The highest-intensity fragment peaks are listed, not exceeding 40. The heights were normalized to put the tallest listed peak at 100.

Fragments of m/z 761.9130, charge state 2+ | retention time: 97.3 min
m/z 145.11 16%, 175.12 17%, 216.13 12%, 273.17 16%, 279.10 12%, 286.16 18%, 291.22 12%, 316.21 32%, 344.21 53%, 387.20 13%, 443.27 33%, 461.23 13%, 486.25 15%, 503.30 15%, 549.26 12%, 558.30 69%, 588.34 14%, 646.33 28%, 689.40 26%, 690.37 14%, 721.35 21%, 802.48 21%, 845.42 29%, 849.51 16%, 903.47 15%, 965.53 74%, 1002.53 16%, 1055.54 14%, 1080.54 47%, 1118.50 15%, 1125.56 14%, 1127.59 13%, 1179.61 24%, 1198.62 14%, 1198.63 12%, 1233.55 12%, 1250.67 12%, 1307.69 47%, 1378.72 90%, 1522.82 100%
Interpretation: (+144.10)-AGAVDYLSVVTQR
Chance of being right: 99%
Other contenders: none close
Formula: C64[13C]3H111N18[15N]O21
Calculated mass: 1521.8273 Da
Bond coverage: 9 of 12
Organism: Acidithiobacillus ferrooxidans
Observed mass: 1521.811 Da
Stretches of unproven order: S8-V9, V10-Q12
Peak assignments: 145.11 -> whole tag | 175.12 -> y(1) | 273.17 -> b(2) | 279.10 -> int(DY) | 286.16 -> y(2)-NH3 | 316.21 -> a(3) | 344.21 -> b(3) | 387.20 -> y(3)-NH3 | 443.27 -> b(4) | 503.30 -> y(4) | 558.30 -> b(5) | 689.40 -> y(6) | 721.35 -> b(6) | 802.48 -> y(7) | 903.47 -> b(8)-H2O | 965.53 -> y(8) | 1002.53 -> b(9)-H2O | 1250.67 -> y(11) | 1307.69 -> y(12) | 1522.82 -> p

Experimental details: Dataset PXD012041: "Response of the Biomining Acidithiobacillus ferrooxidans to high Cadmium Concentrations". This sample is of Acidithiobacillus ferrooxidans ATCC 53993 origin. The sample: strain: ATCC 53993; material: cells; itraq mix: control (114), adapted to 100 mM CdSO4 (115), 60 min shock in 75 mM CdSO4 (116). The sample was digested using trypsin. Mass spectrometer used: TripleTOF 5600.